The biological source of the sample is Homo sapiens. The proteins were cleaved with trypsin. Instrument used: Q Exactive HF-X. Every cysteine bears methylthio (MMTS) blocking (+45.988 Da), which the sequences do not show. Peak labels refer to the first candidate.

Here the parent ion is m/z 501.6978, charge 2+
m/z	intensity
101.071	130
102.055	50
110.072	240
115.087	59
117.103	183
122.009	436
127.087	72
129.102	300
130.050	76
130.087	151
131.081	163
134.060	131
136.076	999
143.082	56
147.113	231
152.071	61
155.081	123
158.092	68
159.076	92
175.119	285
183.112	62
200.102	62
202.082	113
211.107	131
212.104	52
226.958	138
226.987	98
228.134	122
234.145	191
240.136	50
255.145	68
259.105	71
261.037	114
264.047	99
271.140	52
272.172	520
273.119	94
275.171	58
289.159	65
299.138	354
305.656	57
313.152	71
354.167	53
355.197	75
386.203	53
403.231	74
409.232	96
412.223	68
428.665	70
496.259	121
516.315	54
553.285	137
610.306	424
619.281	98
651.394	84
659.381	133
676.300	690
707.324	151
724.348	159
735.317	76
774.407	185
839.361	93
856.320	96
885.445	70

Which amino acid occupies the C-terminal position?
Arginine, i.e. R.

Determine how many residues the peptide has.
Length: 9 residues.

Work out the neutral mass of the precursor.
A neutral mass of 1001.381 Da follows from (m/z − 1.00728) × 2.

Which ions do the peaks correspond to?
102.055 is a1, 110.072 is immonium H, 130.050 is b1, 158.092 is y1-NH3, 175.119 is y1, 202.082 is internal GGS, 255.145 is y2-NH3, 261.037 is b2-H2O, 272.172 is y2, 305.656 is y6(2+), 354.167 is y7-NH3(2+), 409.232 is y3, 428.665 is y8-NH3(2+), 496.259 is y4, 553.285 is y5, 610.306 is y6, 707.324 is y7-NH3, 724.348 is y7, 856.320 is y8-NH3

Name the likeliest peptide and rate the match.
[Acetyl]-SCNGGSHPR (prob. 0.99)

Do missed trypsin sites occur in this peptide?
No, none.